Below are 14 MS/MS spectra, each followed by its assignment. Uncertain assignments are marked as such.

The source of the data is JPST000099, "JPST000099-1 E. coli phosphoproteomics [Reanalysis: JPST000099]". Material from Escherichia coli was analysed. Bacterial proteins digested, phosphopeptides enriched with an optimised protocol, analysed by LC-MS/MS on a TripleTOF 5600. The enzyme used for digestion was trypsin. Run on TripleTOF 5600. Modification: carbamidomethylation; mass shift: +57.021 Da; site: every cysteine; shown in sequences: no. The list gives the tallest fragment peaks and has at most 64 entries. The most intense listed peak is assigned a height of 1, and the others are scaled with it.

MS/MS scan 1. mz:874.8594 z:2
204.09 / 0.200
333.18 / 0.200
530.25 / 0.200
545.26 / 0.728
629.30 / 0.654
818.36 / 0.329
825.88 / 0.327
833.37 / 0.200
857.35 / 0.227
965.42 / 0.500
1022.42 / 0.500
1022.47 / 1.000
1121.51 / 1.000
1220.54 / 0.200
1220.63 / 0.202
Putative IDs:
1) S(+79.97)DVM(+15.99)VVGFDGTPDGEK	strong
Precursor error: +1.7 ppm | Explained intensity: 45% | Residues the ladder does not order: S1-V5, V6-G7, F8-T11, P12-K16
Labelled peaks: 545.26: y5 | 629.30: b6-H3PO4 | 965.42: y9 | 1121.51: y11

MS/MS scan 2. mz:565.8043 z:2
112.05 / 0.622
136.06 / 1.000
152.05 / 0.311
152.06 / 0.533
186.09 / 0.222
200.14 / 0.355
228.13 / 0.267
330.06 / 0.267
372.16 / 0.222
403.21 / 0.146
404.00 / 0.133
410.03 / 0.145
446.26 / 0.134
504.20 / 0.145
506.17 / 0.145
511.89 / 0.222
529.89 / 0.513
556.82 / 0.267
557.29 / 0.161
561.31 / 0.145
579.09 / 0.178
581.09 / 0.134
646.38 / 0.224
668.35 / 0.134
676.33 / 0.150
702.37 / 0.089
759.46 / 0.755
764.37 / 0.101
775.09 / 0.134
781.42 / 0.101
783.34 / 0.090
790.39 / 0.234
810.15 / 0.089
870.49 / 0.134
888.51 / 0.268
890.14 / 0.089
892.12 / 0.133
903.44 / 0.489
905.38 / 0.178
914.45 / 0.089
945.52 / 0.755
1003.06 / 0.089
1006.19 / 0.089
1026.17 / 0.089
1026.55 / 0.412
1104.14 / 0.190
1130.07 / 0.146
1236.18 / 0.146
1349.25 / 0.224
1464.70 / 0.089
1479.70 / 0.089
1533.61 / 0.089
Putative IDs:
1) NAGELDTVLAK	strong
Precursor error: -3.4 ppm | Explained intensity: 26% | Residues the ladder does not order: N1-A2, D6-K11
Labelled peaks: 186.09: b2 | 200.14: y2-H2O | 372.16: b4 | 557.29: parent-NH3++ | 646.38: y6 | 759.46: y7 | 783.34: b8-NH3 | 870.49: y8-H2O | 888.51: y8 | 945.52: y9

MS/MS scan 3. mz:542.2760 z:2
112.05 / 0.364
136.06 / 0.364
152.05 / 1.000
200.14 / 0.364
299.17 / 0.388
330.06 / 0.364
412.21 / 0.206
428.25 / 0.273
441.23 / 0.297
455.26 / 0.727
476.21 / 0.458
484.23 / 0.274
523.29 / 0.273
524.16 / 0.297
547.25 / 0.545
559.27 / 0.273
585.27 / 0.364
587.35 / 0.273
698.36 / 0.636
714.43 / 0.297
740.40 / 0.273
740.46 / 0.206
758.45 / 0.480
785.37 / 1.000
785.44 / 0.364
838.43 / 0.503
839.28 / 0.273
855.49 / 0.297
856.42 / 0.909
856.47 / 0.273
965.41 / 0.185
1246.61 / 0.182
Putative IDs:
1) GAVASLTS(+79.97)VAK	moderate
2) GAVASLT(+79.97)SVAK	very weak
These differ only in where the modification sits.
Labelled peaks (top candidate): 200.14: a3 | 299.17: b4 | 484.23: y4 | 585.27: y5 | 698.36: y6 | 758.45: y8-H3PO4 | 785.37: y7 | 838.43: y8-H2O | 856.42: y8

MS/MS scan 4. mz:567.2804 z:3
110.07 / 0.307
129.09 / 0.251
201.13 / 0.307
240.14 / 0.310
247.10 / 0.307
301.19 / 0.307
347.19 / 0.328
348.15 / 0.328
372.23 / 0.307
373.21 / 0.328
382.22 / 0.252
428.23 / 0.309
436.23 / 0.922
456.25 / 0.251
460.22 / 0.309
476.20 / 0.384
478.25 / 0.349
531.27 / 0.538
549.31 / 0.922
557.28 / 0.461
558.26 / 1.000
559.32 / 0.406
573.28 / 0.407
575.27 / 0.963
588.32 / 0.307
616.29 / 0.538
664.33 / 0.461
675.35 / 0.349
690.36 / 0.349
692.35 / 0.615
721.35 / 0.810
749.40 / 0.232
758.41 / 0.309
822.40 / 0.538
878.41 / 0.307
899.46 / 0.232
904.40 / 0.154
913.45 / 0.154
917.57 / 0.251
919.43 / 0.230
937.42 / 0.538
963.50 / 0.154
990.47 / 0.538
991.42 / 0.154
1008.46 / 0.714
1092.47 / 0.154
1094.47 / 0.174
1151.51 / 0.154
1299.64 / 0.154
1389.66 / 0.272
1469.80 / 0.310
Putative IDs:
1) QYTTVVADTGDIAAM(+15.99)K	strong
Precursor error: +3.5 ppm | Explained intensity: 43% | Residues the ladder does not order: Q1-V6, A13-K16
Labelled peaks: 348.15: y3-NH3 | 436.23: y4 | 549.31: y5 | 575.27: b5-H2O | 664.33: y6 | 692.35: b6 | 721.35: y7 | 822.40: y8 | 878.41: b8 | 919.43: y9-H2O | 937.42: y9 | 990.47: y10-H2O | 991.42: y10-NH3 | 1008.46: y10 | 1151.51: b11 | 1389.66: b14-NH3

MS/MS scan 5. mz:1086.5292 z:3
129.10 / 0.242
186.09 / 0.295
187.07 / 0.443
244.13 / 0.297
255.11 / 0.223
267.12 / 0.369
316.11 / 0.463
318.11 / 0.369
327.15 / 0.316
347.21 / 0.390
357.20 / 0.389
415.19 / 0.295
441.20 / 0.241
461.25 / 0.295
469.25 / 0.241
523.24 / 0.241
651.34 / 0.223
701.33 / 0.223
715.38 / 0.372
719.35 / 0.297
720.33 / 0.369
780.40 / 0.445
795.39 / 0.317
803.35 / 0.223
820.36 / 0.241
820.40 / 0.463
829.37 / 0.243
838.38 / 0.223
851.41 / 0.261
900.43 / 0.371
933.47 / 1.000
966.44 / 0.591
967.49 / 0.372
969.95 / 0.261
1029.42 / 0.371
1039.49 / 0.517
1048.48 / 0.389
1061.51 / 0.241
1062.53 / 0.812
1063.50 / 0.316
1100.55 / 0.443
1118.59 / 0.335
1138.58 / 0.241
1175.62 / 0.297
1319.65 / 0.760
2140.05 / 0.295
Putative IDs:
1) MDAFIQYGIVAGVQAMQDSGLEITEENATR	strong
Precursor error: +8.5 ppm | Explained intensity: 32% | Residues the ladder does not order: M1-A3, F4-I9, A11-D18, S19-L21, I23-E26, A28-R30
Labelled peaks: 318.11: b3 | 347.21: y3 | 461.25: y4 | 523.24: y9-NH3++ | 701.33: y6-H2O | 803.35: y7-NH3 | 838.38: y15-H2O++ | 933.47: y8 | 1039.49: b9 | 1062.53: y9 | 1138.58: b10 | 1319.65: y12

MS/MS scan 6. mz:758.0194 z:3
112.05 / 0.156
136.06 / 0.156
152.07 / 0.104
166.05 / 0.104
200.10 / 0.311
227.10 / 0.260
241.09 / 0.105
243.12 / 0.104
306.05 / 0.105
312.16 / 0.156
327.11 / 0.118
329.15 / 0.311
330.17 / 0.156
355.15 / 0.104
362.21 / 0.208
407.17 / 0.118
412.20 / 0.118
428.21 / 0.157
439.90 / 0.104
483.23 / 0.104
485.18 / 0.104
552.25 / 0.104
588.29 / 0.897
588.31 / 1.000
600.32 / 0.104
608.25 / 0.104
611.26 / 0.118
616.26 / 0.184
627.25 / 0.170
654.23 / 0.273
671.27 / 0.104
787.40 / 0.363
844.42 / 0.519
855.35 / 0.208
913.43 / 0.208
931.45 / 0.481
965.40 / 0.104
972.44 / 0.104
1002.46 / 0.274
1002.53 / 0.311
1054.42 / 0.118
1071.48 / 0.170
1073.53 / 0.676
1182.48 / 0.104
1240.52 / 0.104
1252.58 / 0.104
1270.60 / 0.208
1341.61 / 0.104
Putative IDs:
1) AQEVTADNNQQAASGAQPEQSK	strong
Precursor error: +0.0 ppm | Explained intensity: 52% | Residues the ladder does not order: A1-Q2, T5-Q10, A16-Q17, P18-E19, Q20-K22
Labelled peaks: 200.10: b2 | 227.10: internal PE | 312.16: internal EVT-H2O | 329.15: b3 | 330.17: internal EVT | 362.21: y3 | 428.21: b4 | 588.31: y5 | 787.40: y7 | 844.42: y8 | 913.43: y9-H2O | 931.45: y9 | 972.44: y19++ | 1071.48: b10 | 1073.53: y11 | 1182.48: b11-NH3 | 1252.58: b12-H2O | 1341.61: b13

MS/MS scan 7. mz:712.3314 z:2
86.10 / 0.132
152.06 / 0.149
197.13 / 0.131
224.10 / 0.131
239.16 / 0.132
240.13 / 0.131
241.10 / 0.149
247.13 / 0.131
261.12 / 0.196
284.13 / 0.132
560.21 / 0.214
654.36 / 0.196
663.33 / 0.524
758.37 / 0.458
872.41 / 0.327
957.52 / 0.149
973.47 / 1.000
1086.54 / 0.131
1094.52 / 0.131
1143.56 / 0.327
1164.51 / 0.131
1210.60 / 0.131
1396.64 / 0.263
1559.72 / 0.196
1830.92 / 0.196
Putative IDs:
1) S(+79.97)LGITNPEEIDR	strong
Precursor error: +6.4 ppm | Explained intensity: 52% | Residues the ladder does not order: S1-L2, P7-R12
Labelled peaks: 86.10: L/I immonium | 240.13: b3-H3PO4 | 663.33: parent-H3PO4++ | 758.37: y6 | 872.41: y7 | 973.47: y8 | 1086.54: y9 | 1143.56: y10

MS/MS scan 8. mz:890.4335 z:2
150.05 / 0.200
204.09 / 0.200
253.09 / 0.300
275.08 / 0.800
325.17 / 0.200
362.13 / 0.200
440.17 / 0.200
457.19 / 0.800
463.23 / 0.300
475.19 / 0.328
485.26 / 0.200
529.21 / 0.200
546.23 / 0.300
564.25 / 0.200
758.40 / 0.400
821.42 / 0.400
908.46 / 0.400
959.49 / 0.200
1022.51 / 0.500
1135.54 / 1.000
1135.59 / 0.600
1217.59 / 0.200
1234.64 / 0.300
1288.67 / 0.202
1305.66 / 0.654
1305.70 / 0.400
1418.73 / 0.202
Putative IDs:
1) NCSLAVLNSGSLTDNSK	strong
Precursor error: +3.1 ppm | Explained intensity: 56% | Residues the ladder does not order: N1-C2, N8-S9, G10-K17
Labelled peaks: 275.08: b2 | 457.19: b4-H2O | 475.19: b4 | 529.21: b5-NH3 | 546.23: b5 | 758.40: b7 | 821.42: y8 | 1135.54: y11 | 1217.59: y12-NH3 | 1234.64: y12 | 1305.66: y13 | 1418.73: y14

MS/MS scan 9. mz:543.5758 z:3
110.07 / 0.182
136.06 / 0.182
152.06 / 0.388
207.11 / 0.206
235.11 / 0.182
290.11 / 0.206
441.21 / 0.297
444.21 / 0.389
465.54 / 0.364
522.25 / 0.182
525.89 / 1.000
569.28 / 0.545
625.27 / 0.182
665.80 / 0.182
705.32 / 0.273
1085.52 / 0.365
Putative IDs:
1) SFHM(+15.99)GEAFHQHER	strong
Precursor error: +6.5 ppm | Explained intensity: 24% | Residues the ladder does not order: S1-F2, H3-H9, H11-R13
Labelled peaks: 207.11: a2 | 235.11: b2 | 441.21: y3 | 569.28: y4

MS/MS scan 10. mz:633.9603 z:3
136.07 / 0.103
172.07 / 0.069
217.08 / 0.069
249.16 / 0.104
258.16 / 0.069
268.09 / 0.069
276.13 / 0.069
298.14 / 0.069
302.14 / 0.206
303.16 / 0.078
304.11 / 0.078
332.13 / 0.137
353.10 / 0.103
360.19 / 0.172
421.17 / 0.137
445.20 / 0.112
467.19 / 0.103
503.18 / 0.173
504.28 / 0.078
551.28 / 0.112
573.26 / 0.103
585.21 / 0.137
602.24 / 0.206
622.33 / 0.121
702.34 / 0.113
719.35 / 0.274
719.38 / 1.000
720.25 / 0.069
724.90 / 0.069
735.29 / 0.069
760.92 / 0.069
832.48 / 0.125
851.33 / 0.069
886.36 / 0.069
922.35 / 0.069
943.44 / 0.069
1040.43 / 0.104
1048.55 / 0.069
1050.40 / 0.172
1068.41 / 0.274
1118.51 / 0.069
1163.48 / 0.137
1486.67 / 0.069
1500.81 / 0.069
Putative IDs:
1) GNESDVYSSEIPAEFQK	strong
Precursor error: +3.0 ppm | Explained intensity: 55% | Residues the ladder does not order: G1-N2, E3-D5, Y7-E10, E14-K17
Labelled peaks: 172.07: b2 | 276.13: internal FQ | 302.14: internal SDV | 360.19: y6++ | 503.18: b5 | 551.28: y4 | 585.21: b6-NH3 | 602.24: b6 | 622.33: y5 | 702.34: y6-NH3 | 719.38: y6 | 922.35: b9-NH3 | 1040.43: a10 | 1050.40: b10-H2O | 1068.41: b10 | 1163.48: b11-H2O

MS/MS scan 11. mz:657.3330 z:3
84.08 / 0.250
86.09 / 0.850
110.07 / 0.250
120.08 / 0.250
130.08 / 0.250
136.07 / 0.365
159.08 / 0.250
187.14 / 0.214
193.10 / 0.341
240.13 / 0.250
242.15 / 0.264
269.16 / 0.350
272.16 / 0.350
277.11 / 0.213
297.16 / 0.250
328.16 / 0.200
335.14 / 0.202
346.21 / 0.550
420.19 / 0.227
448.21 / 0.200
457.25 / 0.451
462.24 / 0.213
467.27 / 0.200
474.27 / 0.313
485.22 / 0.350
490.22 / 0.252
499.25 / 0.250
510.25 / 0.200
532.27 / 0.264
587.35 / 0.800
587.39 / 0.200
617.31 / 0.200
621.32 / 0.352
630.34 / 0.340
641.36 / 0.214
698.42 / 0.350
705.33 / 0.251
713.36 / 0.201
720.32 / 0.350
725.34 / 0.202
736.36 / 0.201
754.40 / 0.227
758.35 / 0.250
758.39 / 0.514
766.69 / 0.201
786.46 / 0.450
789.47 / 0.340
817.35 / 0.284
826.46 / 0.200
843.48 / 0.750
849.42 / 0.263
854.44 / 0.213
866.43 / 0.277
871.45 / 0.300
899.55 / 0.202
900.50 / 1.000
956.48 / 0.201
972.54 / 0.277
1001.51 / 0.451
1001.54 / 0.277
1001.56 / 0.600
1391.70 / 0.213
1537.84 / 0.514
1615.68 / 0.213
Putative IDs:
1) GYINS(+79.97)LGALTGGQALQQAK	strong
Precursor error: +5.2 ppm | Explained intensity: 41% | Residues the ladder does not order: G1-L9, Q13-A14, Q17-K19
Labelled peaks: 86.09: L/I immonium | 130.08: y1-NH3 | 193.10: a2 | 242.15: internal LGA | 272.16: internal LTG | 346.21: y3 | 457.25: y4-NH3 | 474.27: y4 | 587.35: y5 | 630.34: b6-H3PO4 | 641.36: y6-NH3 | 758.39: b8-H3PO4 | 786.46: y7 | 826.46: y17-H3PO4++ | 843.48: y8 | 866.43: y17-H2O++ | 900.50: y9 | 972.54: b10-H3PO4 | 1001.54: y10

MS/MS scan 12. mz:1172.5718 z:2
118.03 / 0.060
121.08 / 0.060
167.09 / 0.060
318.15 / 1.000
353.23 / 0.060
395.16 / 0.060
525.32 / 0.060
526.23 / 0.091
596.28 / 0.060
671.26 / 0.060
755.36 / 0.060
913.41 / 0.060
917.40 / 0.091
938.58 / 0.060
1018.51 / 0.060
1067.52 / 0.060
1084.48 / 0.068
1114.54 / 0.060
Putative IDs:
1) GPYSVLYGS(+79.97)QAIGGIVNFIT(+79.97)K	very weak
2) GPYSVLY(+79.97)GSQAIGGIVNFIT(+79.97)K	very weak
3) GPYS(+79.97)VLYGSQAIGGIVNFIT(+79.97)K	very weak
These differ only in where the modification sits.
Labelled peaks (top candidate): 318.15: b3

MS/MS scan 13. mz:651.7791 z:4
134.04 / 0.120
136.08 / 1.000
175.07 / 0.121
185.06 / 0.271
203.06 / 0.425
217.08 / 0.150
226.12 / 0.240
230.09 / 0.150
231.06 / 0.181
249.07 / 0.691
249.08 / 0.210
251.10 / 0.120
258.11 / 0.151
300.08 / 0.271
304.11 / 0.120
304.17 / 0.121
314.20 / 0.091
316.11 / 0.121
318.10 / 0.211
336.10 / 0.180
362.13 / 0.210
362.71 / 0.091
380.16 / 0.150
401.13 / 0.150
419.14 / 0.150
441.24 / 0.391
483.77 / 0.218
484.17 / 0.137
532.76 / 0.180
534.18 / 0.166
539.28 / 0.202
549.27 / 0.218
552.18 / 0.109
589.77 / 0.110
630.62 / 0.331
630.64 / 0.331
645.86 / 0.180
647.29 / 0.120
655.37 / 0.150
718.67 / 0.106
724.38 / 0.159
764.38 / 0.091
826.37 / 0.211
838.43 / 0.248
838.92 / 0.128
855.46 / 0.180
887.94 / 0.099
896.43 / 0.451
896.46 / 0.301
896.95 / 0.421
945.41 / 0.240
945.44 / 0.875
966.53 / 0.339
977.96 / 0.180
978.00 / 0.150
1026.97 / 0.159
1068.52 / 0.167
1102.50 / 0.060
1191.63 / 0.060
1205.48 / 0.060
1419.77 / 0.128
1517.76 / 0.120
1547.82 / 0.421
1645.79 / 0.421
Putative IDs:
1) RFHTLS(+79.97)GGKPQVEGAEDYTDSDD	strong
Precursor error: +2.3 ppm | Explained intensity: 60% | Residues the ladder does not order: R1-F2, T4-L5, S6-K9, P10-A15, E16-D17
Labelled peaks: 134.04: y1 | 136.08: Y immonium | 217.08: internal TD | 231.06: y2-H2O | 249.07: y2 | 258.11: internal EGA | 304.11: internal TDS | 304.17: b2 | 318.10: y3-H2O | 336.10: y3 | 419.14: internal TDSD | 441.24: b3 | 483.77: b9-H3PO4++ | 532.76: b9++ | 549.27: b15+++ | 552.18: y5 | 630.62: b17+++ | 645.86: b12-H3PO4++ | 655.37: b5 | 718.67: b19+++ | 724.38: b6-H3PO4 | 838.43: b8-H3PO4 | 838.92: b16-H3PO4++ | 896.43: b17-H3PO4++ | 945.44: b17++ | 966.53: b9-H3PO4 | 977.96: b18-H3PO4++ | 1026.97: b18++ | 1191.63: b11-H3PO4 | 1419.77: b13-H3PO4 | 1547.82: b15-H3PO4 | 1645.79: b15

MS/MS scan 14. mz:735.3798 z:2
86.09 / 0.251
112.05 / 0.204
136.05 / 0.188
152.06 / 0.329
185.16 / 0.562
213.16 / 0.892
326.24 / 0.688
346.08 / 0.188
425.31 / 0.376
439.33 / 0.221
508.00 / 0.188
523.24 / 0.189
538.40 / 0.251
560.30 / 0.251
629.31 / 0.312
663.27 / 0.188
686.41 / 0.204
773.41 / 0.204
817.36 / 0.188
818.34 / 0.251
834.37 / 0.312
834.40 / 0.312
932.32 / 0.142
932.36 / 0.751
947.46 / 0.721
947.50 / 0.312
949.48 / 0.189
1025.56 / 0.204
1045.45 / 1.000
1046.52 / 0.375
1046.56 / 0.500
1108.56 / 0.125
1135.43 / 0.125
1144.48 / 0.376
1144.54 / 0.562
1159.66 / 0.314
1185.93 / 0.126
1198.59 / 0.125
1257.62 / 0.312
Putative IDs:
1) LVLVLNCGSSS(+79.97)LK	weak
2) LVLVLNCGSS(+79.97)SLK	very weak
3) LVLVLNCGS(+79.97)SSLK	very weak
These differ only in where the modification sits.
Labelled peaks (top candidate): 326.24: b3 | 425.31: b4 | 538.40: b5 | 560.30: y6-H3PO4 | 629.31: y11++ | 834.37: y8-H3PO4 | 932.36: y8 | 947.46: y9-H3PO4 | 1025.56: b10-H2O | 1045.45: y9 | 1046.52: y10-H3PO4 | 1257.62: y11